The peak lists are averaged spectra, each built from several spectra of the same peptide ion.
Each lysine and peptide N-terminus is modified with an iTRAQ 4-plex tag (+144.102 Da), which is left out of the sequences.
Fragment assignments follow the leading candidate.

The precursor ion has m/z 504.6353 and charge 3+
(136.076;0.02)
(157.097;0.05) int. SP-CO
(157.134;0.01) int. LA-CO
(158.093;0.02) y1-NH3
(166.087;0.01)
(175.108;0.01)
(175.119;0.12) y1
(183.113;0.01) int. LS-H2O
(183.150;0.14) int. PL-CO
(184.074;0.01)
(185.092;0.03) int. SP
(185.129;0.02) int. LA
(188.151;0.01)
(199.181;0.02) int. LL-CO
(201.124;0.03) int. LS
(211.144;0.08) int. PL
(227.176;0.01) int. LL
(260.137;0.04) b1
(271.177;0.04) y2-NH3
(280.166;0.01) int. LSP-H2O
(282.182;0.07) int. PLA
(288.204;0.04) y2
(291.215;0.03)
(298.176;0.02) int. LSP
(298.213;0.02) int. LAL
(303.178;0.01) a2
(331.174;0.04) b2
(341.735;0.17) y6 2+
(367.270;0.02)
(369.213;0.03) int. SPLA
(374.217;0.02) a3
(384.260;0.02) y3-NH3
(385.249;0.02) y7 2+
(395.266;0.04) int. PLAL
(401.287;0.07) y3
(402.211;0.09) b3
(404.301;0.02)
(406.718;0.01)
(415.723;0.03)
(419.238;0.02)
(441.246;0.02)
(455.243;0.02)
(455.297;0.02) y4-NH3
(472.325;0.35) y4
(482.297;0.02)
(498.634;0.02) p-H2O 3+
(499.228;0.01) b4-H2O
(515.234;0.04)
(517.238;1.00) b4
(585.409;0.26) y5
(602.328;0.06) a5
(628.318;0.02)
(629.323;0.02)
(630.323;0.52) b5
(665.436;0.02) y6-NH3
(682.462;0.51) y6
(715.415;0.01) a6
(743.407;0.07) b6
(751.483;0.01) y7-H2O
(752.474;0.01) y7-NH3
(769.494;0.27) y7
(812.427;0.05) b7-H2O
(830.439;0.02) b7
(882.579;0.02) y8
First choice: DAADLLSPLALLR
P(correct): 0.99
Next best: -
Mods: only the fixed ones
Molecular formula: C65[13C]3H118N17[15N]O20
Matched intensity: 93%
Bond coverage: 12 of 12
Order not fixed by the main ion series: none

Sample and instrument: Source organism: Plasmodium falciparum. Fragmentation | HCD.